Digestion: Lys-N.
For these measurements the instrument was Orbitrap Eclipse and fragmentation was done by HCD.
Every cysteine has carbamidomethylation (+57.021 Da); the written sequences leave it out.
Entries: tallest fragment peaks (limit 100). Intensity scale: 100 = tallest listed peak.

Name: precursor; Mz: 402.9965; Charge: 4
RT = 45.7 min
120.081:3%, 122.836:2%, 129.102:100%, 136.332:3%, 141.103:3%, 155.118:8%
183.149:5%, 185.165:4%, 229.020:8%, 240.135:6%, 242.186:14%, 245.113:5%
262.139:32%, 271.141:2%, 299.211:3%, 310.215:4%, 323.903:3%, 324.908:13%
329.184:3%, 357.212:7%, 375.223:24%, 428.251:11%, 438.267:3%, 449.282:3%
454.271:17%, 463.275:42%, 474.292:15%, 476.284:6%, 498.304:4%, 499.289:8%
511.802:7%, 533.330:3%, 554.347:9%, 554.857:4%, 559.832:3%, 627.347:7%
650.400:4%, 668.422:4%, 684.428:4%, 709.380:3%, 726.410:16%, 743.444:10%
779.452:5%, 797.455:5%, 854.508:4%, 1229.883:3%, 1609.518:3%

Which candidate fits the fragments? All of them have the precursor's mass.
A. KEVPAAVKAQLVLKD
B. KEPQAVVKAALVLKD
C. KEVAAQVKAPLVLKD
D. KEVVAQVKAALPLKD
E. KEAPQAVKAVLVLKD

KEVAAQVKAPLVLKD, labeled C.

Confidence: near certain, 99%
Fragment ions:
240.135  b2-H2O
242.186  int(LK)
245.113  y2-NH3
262.139  y2
271.141  int(AAQ)
357.212  b3
375.223  y3
428.251  b4
454.271  b9-H2O^2
463.275  b9^2
474.292  y4
499.289  b5
511.802  b10^2
559.832  b11-NH3^2
627.347  b6
684.428  y6
709.380  b7-NH3
726.410  b7
854.508  b8